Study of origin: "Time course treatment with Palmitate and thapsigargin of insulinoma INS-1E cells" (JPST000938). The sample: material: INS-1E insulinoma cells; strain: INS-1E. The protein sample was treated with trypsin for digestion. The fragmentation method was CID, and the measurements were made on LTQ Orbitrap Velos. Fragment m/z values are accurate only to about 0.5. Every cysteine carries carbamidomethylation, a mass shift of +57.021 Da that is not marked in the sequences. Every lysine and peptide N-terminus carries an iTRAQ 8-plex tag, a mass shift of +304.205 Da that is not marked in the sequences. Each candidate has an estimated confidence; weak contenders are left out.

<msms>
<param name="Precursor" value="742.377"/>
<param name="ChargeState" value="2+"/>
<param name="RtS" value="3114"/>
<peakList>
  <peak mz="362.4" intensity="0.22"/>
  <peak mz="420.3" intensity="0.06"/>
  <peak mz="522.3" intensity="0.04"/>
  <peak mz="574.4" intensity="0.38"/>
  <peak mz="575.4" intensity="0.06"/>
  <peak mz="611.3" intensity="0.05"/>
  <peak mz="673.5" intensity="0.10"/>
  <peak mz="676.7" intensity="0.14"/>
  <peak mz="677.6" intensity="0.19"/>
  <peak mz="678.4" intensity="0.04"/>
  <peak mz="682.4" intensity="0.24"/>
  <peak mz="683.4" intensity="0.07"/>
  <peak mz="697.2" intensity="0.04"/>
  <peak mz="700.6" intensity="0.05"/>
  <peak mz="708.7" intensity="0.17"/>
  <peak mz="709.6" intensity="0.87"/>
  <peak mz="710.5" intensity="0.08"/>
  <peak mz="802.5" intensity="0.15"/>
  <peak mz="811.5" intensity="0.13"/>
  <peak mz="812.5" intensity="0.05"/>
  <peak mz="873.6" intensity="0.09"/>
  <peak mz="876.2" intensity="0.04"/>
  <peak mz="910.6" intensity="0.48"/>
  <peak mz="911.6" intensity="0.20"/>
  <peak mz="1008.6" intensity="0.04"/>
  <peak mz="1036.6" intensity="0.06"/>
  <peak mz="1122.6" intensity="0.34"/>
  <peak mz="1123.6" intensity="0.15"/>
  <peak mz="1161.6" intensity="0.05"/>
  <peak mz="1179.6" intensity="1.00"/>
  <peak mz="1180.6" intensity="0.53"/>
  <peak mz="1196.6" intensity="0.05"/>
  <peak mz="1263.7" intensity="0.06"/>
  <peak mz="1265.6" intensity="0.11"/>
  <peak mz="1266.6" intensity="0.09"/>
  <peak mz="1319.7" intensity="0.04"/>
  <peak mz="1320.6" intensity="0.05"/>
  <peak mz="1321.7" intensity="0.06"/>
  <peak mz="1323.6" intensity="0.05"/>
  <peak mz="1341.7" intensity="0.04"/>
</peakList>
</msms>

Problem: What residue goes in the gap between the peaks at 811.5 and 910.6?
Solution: With a residue mass of 99.1, valine (V) matches the gap of 99.1.

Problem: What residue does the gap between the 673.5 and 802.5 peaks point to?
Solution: A gap of 129.0 fits glutamate (E), residue mass 129.0.

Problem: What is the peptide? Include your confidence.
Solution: {"GPDVEAYCLR": "99%"}

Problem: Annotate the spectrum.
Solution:
b1+ 362.4
b3+ 574.4
b3+ isotope 575.4
y4+ 611.3
b4+ 673.5
y5+ 682.4
y5+ isotope 683.4
b5+ 802.5
y6+ 811.5
y6+ isotope 812.5
b6+ 873.6
y7+ 910.6
y7+ isotope 911.6
b7+ 1036.6
y9+ 1122.6
y9+ isotope 1123.6
b8+ 1196.6

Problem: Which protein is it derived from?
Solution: TMEM9 domain family, member B (Tmem9b, D3ZW49, Rattus norvegicus), residues 80 to 89.